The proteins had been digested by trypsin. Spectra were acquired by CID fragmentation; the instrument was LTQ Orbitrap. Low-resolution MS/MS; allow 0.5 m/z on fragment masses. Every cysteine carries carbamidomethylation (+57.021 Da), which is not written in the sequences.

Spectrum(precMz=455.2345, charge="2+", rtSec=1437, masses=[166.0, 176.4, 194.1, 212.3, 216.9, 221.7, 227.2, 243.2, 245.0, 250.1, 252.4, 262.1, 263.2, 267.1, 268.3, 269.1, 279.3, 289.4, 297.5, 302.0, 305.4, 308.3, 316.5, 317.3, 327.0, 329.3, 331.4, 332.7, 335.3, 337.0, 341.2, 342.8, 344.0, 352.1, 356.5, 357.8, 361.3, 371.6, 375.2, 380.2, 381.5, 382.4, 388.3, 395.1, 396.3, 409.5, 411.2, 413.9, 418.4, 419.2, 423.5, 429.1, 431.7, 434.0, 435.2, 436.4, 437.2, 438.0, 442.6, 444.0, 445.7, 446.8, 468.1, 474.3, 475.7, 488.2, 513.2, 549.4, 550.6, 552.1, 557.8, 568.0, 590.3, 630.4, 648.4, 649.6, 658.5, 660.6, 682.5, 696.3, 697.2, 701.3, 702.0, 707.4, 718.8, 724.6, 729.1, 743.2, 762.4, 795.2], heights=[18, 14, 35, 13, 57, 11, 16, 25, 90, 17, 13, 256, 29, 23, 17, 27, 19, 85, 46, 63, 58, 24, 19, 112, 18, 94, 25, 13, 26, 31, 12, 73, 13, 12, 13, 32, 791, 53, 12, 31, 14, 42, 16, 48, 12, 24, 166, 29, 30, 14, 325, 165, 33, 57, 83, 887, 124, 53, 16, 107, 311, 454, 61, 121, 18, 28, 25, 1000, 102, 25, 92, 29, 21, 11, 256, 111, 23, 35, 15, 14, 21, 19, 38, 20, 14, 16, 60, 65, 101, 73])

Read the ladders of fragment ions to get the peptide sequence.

Neutral precursor mass: 908.454 Da, from m/z 455.2345 at charge 2+.

y series, reading in from the C-terminus, initial value water plus a proton (19.018):
y2 289.4: +270.4 = a mass that would fit N + R
y3 436.4: +147.0 = F
y4 549.4: +113.0 = L/I
y5 648.4: +99.0 = V
y6 762.4: +114.0 = N
Whole peptide (MH+) minus the last y ion: 147.1 = perhaps F, or M(+15.99)

Beginning at a proton (1.007), read the b ions from the N-terminus:
b2 262.1: +261.1 = a mass that would fit C(+57.02) + T, or F + N, or M(+15.99) + N
b3 361.3: +99.2 = V
b4 474.3: +113.0 = L/I
Subtract the last b ion from the whole peptide (MH+, less water): 417.2 = an open gap

That gives {147.1}NVLF{270.4}; these steps do not settle the rest. Read L as L or I.

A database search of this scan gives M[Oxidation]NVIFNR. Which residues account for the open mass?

M[Oxidation] accounts for the 147.1 gap (calc. 147.035).
NR accounts for the 270.4 gap (calc. 270.144).
Calculated mass 908.454 Da; observed 908.454 Da.

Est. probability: 0.99
Fragment ions: 245.0 -> b2-NH3; 262.1 -> b2; 289.4 -> y2; 361.3 -> b3; 418.4 -> y3-H2O; 436.4 -> y3; 437.2 -> y3 M+1; 474.3 -> b4; 549.4 -> y4; 550.6 -> y4 M+1; 648.4 -> y5; 762.4 -> y6